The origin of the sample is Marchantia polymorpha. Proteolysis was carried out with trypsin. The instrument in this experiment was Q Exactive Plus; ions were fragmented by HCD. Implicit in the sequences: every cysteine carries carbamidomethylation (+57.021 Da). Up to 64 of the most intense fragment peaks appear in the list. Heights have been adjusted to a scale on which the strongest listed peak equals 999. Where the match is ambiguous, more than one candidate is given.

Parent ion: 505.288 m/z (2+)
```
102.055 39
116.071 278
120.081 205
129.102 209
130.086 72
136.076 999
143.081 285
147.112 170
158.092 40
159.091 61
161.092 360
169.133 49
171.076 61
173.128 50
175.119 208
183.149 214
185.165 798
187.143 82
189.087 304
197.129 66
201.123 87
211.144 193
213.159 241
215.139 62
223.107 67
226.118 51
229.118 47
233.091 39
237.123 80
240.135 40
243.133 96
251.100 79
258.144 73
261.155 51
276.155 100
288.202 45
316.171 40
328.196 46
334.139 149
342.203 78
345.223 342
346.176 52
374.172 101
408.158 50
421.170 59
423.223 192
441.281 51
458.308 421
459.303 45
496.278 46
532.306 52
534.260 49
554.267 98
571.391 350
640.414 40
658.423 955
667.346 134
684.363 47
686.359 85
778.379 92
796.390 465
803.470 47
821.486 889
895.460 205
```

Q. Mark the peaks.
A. 136.08 immonium Y; 658.42 y6; 821.49 y7; 458.31 y4; 161.09 a2; 571.39 y5; 345.22 y3; 189.09 b2; 175.12 y1; 334.14 b3-H2O; 201.12 internal SL; 251.10 internal YS; 223.11 internal YS-CO; 171.08 b2-H2O; 421.17 b4-H2O; 441.28 y4-NH3; 173.13 internal SL-CO; 803.47 y7-H2O; 496.28 precursor-H2O++; 328.20 y3-NH3; 288.20 y2; 158.09 y1-NH3; 640.41 y6-H2O; 233.09 internal YS-H2O

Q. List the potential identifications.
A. STYSLLGLR
Confidence: very high
Close rivals: -

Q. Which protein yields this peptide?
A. Obg-like ATPase 1 (AXG93_374s1080, A0A176WJJ0), residues 419 to 427 (not unique: other genes encoding it, 1).

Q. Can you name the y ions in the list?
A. y1, y2, y3, y4, y5, y6 and y7.

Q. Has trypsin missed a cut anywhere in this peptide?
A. None present.

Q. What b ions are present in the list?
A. b2.